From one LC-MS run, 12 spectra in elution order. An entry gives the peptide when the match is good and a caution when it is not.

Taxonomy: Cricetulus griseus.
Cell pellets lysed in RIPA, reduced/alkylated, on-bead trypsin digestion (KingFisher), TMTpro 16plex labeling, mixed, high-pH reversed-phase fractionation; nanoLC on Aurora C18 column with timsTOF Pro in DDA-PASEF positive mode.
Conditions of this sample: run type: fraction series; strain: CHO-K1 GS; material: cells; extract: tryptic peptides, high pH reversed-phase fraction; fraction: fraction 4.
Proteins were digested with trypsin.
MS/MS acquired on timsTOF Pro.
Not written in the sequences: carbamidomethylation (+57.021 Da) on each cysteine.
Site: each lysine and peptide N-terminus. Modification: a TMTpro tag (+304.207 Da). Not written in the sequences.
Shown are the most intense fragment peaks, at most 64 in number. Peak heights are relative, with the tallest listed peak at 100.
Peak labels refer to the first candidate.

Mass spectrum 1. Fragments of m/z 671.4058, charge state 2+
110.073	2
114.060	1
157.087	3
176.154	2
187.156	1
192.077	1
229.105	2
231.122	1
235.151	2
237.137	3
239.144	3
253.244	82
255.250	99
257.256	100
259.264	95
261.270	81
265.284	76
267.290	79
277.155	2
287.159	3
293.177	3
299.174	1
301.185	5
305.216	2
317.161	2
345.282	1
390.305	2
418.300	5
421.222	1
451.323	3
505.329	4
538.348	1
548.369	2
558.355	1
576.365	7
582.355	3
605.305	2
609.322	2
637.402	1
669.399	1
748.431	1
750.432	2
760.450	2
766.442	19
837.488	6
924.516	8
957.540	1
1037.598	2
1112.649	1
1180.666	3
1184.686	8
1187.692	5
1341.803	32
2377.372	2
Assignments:
  305.216 whole tag
  390.305 a1
  418.300 b1
  451.323 y1
  505.329 b2
  548.369 a3
  558.355 b3-H2O
  576.365 b3
  582.355 y2
  669.399 y3
  748.431 y4-H2O
  760.450 b5
  766.442 y4
  837.488 y5
  924.516 y6
  1341.803 precursor
Proposed peptide: ISAPSMK
Match probability: 90%
Molecular formula: C47[13C]14H106N10[15N]4O16S
Precursor mass error: -0.9 ppm
Intensity explained: 13%
Backbone bonds with an ion: 6 of 6

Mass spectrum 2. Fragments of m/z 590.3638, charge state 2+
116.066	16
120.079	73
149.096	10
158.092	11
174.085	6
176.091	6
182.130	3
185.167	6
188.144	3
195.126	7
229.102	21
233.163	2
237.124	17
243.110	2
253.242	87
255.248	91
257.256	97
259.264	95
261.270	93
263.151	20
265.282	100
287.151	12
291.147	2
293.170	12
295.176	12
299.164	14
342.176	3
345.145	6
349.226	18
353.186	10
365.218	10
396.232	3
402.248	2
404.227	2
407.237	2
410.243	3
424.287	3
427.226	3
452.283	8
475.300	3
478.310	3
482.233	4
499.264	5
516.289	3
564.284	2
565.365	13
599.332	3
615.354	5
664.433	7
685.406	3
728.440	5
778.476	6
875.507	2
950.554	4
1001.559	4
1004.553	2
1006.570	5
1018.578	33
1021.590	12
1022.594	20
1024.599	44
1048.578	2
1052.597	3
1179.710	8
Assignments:
  120.079 imm(F)
  158.092 y1-NH3
  402.248 y3
  424.287 a1
  452.283 b1
  499.264 y4-NH3
  516.289 y4
  565.365 b2
  615.354 y5
  664.433 b3
  728.440 y6
  778.476 b4
  1179.710 precursor
Proposed peptide: FIVNQVR
Match probability: 90%
Molecular formula: C48[13C]7H91N13[15N]2O13
Precursor mass error: +2.9 ppm
Intensity explained: 14%
Backbone bonds with an ion: 4 of 6

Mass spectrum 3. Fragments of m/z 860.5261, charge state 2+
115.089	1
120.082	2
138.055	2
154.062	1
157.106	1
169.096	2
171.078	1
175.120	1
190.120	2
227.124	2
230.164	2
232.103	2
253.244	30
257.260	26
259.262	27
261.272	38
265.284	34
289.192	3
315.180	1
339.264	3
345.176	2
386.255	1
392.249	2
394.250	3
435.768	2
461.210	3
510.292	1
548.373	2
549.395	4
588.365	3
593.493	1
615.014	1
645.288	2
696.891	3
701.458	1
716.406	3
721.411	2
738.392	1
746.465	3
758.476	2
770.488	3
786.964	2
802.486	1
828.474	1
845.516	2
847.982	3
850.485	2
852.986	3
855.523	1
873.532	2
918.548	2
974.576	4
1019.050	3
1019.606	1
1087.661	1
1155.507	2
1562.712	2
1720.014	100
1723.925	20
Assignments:
  392.249 b1
  548.373 y2
  588.365 b3
  701.458 b4
  746.465 y4
  802.486 b5
  855.523 b6-H2O
  873.532 b6
  918.548 y6
  974.576 b7
  1019.606 y7
Proposed peptide: SPVLTATPTPK
Match probability: 90%
Molecular formula: C66[13C]14H136N14[15N]4O22
Precursor mass error: -3.0 ppm
Intensity explained: 6%
Backbone bonds with an ion: 7 of 10

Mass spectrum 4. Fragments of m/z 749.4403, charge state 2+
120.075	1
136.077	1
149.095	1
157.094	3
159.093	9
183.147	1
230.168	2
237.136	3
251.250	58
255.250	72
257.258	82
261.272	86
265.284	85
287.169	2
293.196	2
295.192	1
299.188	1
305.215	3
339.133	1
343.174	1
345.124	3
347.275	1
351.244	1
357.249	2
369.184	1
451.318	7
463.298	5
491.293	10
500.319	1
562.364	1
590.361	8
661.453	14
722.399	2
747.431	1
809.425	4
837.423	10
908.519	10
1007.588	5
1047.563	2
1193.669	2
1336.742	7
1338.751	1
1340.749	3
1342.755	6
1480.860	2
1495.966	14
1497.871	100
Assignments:
  159.093 imm(W)
  305.215 whole tag
  451.318 y1
  463.298 a1
  491.293 b1
  562.364 a2
  590.361 b2
  661.453 y3
  722.399 a3
  809.425 a4
  837.423 b4
  908.519 y5
  1007.588 y6
  1047.563 b6
  1497.871 precursor
Proposed peptide: WVCSPLK
Match probability: 90%
Molecular formula: C57[13C]14H114N12[15N]4O16S
Precursor mass error: -0.7 ppm
Intensity explained: 30%
Backbone bonds with an ion: 4 of 6

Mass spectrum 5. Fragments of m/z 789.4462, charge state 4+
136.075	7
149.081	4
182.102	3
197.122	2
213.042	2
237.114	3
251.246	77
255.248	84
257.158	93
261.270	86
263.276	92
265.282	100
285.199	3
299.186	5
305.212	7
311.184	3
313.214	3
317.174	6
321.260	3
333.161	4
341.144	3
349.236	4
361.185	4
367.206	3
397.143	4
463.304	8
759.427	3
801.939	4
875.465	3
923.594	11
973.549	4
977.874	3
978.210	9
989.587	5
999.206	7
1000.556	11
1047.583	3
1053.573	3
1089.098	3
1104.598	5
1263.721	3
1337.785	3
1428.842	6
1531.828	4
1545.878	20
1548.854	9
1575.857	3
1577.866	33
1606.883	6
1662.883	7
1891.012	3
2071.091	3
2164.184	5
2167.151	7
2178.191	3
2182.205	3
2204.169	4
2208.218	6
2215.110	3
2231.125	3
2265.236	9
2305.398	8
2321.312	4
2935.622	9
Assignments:
  136.075 imm(Y)
  305.212 whole tag
  463.304 a1
  923.594 b2
  1337.785 y8
  1428.842 b7-CH4SO
  1531.828 y10-NH3
  1548.854 y10
  1577.866 precursor²⁺
  1606.883 b8
  1662.883 y11
  1891.012 y13
  2071.091 y15-CH4SO
  2215.110 y16-NH3
Proposed peptide: WKPPM[Oxidation]IDNPNYQGVWKPR
Match probability: 90%
Molecular formula: C128[13C]21H227N31[15N]6O35S
Precursor mass error: +6.0 ppm
Intensity explained: 13%
Backbone bonds with an ion: 5 of 17

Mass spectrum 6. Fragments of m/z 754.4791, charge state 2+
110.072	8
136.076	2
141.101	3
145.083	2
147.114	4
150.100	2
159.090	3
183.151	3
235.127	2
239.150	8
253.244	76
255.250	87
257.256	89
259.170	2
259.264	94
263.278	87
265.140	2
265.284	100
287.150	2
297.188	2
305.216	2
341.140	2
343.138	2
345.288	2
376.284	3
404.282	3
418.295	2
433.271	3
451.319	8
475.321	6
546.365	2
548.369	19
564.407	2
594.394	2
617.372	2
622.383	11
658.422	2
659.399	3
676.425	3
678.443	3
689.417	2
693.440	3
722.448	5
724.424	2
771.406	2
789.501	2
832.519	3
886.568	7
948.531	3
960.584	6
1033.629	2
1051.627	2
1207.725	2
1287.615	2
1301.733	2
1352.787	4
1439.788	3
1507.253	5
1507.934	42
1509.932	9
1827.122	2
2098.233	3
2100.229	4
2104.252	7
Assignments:
  376.284 a1
  404.282 b1
  451.319 y1
  475.321 b2
  548.369 y2
  594.394 a3
  622.383 b3
  659.399 y3-NH3
  676.425 y3
  789.501 y4
  832.519 b5
  886.568 y5
  960.584 b6
  1033.629 y6
  1507.934 precursor
Proposed peptide: VAFPLQPK
Match probability: 90%
Molecular formula: C60[13C]14H120N12[15N]4O16
Precursor mass error: +1.1 ppm
Intensity explained: 15%
Backbone bonds with an ion: 7 of 7

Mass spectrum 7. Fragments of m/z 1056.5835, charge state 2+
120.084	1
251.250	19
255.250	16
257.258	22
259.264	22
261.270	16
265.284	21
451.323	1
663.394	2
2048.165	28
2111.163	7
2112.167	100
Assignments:
  451.323 y1
  663.394 b4
  2112.167 precursor
Proposed peptide: STGLAFSLYQAM[Oxidation]AK
Match probability: 60%

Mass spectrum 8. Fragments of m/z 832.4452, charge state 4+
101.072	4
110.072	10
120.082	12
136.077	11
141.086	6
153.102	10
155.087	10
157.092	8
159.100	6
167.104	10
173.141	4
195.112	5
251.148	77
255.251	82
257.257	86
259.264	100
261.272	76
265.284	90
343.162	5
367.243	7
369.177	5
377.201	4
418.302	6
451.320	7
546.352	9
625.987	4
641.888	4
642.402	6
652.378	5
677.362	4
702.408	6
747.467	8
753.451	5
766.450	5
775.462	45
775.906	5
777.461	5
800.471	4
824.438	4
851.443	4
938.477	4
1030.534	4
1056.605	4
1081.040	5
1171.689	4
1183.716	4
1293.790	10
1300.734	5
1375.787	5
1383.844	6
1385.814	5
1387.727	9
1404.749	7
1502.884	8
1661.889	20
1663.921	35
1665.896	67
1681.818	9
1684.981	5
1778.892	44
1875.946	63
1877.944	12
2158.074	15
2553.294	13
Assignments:
  101.072 imm(Q)
  120.082 imm(F)
  136.077 imm(Y)
  418.302 b1
  451.320 y1
  546.352 b2
  625.987 y13³⁺
  747.467 a4
  775.462 b4
  775.906 y10²⁺
  851.443 y20³⁺
  938.477 y13²⁺
  1056.605 b7
  1387.727 y9
  1681.818 y11
  1778.892 y12
  1875.946 y13
  2158.074 y16
Proposed peptide: LQTQPPSLPGQPPMYSGTIDCFRK
Match probability: 90%
Molecular formula: C136[13C]14H238N34[15N]4O42S2
Precursor mass error: +2.1 ppm
Intensity explained: 23%
Backbone bonds with an ion: 11 of 23

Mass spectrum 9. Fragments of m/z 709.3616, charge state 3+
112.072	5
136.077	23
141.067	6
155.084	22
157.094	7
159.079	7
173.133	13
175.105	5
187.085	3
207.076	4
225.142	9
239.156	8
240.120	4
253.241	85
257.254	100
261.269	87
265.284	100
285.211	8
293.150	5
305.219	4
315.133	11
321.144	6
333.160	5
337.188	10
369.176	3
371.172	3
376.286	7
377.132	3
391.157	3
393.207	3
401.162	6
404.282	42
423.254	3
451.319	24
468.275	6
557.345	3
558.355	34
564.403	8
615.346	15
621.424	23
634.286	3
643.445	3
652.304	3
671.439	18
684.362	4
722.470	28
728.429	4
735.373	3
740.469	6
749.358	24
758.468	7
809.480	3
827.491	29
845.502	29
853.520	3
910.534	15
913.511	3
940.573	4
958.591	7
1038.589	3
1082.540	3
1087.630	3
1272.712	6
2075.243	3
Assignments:
  136.077 imm(Y)
  468.275 b1
  615.346 b2
  634.286 y6-H2O
  652.304 y6
  728.429 b3
  749.358 y7
  913.511 b5
  1082.540 y10
Proposed peptide: YFLQGMGYIPSASMTR
Match probability: 90%
Molecular formula: C90[13C]7H149N21[15N]2O26S2
Precursor mass error: -1.5 ppm
Intensity explained: 9%
Backbone bonds with an ion: 7 of 15
Probably mixed in: VPGISSIEQGMTGLK, charge 3, m/z 709.08; its peaks: y1 451.319, b3 558.355, y2 564.403, y3 621.424, b4 671.439, y4 722.470, b5 758.468, b6 845.502, y6 910.534, b7 958.591, y7 1038.589, b8 1087.630, b10 1272.712

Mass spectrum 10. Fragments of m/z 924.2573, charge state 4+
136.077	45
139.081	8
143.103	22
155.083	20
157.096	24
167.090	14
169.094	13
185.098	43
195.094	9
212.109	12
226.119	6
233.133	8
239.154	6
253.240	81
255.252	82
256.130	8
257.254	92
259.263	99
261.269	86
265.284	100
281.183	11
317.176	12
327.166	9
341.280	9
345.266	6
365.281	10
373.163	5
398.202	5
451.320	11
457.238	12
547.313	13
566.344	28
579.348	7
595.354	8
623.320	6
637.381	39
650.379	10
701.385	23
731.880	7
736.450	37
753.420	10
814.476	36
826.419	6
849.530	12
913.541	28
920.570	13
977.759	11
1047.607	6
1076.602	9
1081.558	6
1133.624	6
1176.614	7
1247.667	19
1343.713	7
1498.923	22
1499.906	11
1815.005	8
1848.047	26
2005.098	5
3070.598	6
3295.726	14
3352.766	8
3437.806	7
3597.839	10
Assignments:
  136.077 imm(Y)
  451.320 y1
  547.313 b2
  566.344 y2
  579.348 internal PPSLLA
  637.381 y3
  701.385 b4
  736.450 y4
  814.476 b5
  849.530 y5
  913.541 b6
  920.570 y6
  1076.602 b7
  1133.624 b8
  1247.667 b9
  1498.923 y12
Proposed peptide: QNPGLVYGNPYSGIQESSPPSLLAAIVADK
Match probability: 90%
Molecular formula: C154[13C]14H267N37[15N]4O51
Precursor mass error: +2.4 ppm
Intensity explained: 26%
Backbone bonds with an ion: 14 of 29

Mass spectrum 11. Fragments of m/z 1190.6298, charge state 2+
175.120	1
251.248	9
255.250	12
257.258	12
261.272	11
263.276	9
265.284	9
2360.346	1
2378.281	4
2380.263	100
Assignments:
  175.120 y1
  2380.263 precursor
Proposed peptide: NTVLCAVVEQFLQAEQAR
Match probability: 60%

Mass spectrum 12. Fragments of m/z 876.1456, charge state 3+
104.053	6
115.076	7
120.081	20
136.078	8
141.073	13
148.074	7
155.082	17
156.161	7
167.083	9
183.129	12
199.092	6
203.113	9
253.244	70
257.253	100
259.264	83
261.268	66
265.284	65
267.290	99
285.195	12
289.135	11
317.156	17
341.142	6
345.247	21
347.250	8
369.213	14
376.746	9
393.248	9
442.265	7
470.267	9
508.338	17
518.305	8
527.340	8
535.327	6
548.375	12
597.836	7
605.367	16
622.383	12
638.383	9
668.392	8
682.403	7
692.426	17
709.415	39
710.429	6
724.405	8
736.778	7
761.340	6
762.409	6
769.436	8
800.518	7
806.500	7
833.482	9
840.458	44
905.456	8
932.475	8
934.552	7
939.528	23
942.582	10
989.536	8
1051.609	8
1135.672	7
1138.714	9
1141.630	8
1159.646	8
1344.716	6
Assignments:
  104.053 imm(M)
  120.081 imm(F)
  508.338 y2
  622.383 y3
  638.383 b3
  709.415 b4
  840.458 b5
  939.528 b6
  989.536 y6
Proposed peptide: YVAAMVLSAAGDALGYFNGK
Match probability: 90%
Molecular formula: C108[13C]14H190N24[15N]4O33S
Precursor mass error: +1.1 ppm
Intensity explained: 16%
Backbone bonds with an ion: 7 of 19